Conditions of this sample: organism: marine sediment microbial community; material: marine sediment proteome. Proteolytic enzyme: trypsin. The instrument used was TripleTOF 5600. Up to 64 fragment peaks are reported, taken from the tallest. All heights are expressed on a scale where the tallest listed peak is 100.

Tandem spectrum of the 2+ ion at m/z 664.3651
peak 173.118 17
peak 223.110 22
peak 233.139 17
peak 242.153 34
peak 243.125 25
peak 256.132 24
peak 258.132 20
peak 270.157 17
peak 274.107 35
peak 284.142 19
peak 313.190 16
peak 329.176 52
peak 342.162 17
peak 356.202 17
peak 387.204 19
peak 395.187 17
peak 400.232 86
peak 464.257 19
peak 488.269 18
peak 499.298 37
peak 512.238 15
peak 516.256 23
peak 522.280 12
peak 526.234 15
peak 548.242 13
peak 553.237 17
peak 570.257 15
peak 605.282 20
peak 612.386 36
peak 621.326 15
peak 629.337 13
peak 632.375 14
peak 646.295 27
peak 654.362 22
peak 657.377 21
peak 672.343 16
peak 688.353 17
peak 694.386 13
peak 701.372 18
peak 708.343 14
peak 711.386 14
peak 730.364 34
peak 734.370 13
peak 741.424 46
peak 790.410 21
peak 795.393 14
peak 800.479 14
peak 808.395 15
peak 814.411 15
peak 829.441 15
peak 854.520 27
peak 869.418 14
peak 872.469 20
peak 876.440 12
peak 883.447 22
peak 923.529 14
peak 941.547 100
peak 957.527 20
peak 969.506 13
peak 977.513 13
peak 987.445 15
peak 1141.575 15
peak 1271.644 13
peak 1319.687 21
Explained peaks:
| m/z | ion |
|---|---|
| 274.107 | b3 |
| 400.232 | y3 |
| 499.298 | y4 |
| 612.386 | y5 |
| 741.424 | y6 |
| 829.441 | b8 |
| 854.520 | y7 |
| 923.529 | y8-H2O |
| 941.547 | y8 |
Leading candidate: GESLSLELVPQR
Estimated confidence: 50%
Also possible: GESISLELVPQR (50%)
These differ only by I and L, which have the same mass.
Observed mass: 1326.716 Da